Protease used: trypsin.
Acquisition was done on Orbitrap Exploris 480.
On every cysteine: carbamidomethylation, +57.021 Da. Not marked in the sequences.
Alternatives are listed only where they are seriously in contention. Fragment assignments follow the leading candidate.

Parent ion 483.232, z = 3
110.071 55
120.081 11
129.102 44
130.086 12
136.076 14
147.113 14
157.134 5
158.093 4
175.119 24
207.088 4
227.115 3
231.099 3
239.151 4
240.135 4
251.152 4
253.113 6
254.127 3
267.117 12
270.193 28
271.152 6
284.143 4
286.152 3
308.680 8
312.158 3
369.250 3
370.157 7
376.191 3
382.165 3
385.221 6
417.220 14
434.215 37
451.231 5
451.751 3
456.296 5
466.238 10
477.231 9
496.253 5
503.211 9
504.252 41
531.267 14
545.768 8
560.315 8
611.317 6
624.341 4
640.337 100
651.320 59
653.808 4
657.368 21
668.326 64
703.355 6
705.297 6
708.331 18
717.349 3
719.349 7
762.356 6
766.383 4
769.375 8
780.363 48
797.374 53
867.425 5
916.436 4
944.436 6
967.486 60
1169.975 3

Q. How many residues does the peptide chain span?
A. 12 residues.

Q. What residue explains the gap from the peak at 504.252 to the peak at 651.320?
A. Between the peaks lies a gap of 147.068, matching phenylalanine (F), for which the residue mass is 147.068.

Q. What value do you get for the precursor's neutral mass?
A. (m/z − 1.00728) × 3 = 1446.674 Da.

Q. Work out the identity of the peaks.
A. 110.07 = imm H | 120.08 = imm F | 136.08 = imm Y | 158.09 = y1-NH3 | 175.12 = y1 | 254.13 = b2-NH3 | 271.15 = b2 | 286.15 = y2-NH3 | 417.22 = y4 | 434.22 = b3 | 477.23 = p-H2O+++ | 504.25 = y5 | 531.27 = b4 | 651.32 = y6 | 668.33 = b5 | 762.36 = y7-H2O | 769.38 = a6 | 780.36 = y7 | 797.37 = b6 | 916.44 = a7 | 944.44 = b7

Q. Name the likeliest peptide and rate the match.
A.
#1 NRYPHEFSGGQR [confident]

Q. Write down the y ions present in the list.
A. y1, y4, y5, y6 and y7.

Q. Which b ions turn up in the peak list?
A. b2, b3, b4, b5, b6 and b7.

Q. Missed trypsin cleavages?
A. 1, after R2.